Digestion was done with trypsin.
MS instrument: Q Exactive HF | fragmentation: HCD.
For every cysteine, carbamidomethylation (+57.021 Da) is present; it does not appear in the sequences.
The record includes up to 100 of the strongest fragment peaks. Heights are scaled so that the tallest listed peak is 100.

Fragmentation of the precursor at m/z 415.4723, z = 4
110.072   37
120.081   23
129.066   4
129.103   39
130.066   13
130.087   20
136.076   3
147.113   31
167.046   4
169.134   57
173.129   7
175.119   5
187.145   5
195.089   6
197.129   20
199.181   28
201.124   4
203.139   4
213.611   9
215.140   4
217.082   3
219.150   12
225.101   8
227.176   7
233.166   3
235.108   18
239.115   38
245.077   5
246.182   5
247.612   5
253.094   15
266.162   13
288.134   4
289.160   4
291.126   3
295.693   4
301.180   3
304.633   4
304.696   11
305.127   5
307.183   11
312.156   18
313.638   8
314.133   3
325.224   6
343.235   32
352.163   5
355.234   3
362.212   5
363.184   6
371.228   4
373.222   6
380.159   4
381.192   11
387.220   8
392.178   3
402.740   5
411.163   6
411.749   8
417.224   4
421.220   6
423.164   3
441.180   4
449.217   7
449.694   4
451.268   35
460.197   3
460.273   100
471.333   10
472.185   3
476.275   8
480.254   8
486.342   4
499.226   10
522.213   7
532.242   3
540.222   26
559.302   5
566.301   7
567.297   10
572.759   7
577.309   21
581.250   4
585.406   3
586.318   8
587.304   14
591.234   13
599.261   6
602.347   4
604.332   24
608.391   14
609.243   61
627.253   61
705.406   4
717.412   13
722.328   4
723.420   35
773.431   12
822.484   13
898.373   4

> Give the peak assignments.
mz,ion
147.113,y1 +K
246.182,y2 +V
343.235,y3 +P
471.333,y4 +K
608.391,y5 +H
304.696,y5^2
723.420,y6 +D
362.212,y6^2
822.484,y7 +V
411.749,y7^2
460.273,y8^2 +P
307.183,y8^3
239.115,b2 +HT
540.222,b4 +WD
627.253,b5 +S
314.133,b5^2
129.103,y1-H2O
130.087,y1-NH3
325.224,y3-H2O
705.406,y6-H2O
402.740,y7-H2O^2
451.268,y8-H2O^2
522.213,b4-H2O
609.243,b5-H2O
305.127,b5-H2O^2
722.328,b6-H2O
599.261,a5
169.134,int PV-CO
173.129,int SL-CO
197.129,int PV
201.124,int SL
225.101,int DH-CO
253.094,int DH
266.162,int HK
288.134,int TW
312.156,int PVD
352.163,int VDH
381.192,int DHK
449.217,int PVDH
577.309,int PVDHK
110.072,immonium H

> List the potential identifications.
HTWDSLPVDHKPVK (0.99)